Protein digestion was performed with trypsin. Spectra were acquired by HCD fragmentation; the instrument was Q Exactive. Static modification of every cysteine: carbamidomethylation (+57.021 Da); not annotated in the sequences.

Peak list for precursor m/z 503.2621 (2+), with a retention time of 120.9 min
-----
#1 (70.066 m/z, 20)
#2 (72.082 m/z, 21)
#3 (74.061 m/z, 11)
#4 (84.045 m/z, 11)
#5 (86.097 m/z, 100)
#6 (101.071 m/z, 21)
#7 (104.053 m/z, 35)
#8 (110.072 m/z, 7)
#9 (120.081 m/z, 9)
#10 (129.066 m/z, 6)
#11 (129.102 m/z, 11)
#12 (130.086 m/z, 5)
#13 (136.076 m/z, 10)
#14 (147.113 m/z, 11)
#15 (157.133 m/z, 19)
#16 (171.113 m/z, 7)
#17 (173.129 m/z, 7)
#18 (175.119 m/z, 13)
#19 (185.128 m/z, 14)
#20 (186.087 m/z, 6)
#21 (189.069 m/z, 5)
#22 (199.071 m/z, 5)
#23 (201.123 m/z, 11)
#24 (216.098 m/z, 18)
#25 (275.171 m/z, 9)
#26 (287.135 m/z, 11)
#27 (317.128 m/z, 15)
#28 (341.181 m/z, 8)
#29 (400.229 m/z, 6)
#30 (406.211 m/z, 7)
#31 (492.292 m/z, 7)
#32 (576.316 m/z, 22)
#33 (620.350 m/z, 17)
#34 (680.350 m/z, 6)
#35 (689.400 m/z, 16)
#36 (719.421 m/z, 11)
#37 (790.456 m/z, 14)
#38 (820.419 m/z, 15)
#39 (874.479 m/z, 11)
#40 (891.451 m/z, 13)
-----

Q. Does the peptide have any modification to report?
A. No, none to report.

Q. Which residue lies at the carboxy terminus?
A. Lysine, written K.

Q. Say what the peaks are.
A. 86.10 = immonium L/I, 104.05 = immonium M, 576.32 = y6, 101.07 = immonium Q, 689.40 = y7, 317.13 = b3, 874.48 = y9, 201.12 = y2-NH3, 147.11 = y1, 129.10 = y1-H2O, 84.05 = immonium Q-NH3, 275.17 = y3, 406.21 = y4, 171.11 = int. IG, 129.07 = int. GA, 186.09 = int. GQ, 189.07 = b2, 130.09 = y1-NH3

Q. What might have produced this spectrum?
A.
- MGQIGLMGAK | strong, 90%

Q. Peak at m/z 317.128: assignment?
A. Identity of m/z 317.128: b3 - the first 3 residues (MGQ), charge 1+.

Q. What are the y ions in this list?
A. y1, y3, y4, y6, y7 and y9.

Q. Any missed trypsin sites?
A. No missed sites.

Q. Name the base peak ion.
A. The identity of the m/z 86.097 peak is immonium L/I: the immonium ion of leucine or isoleucine.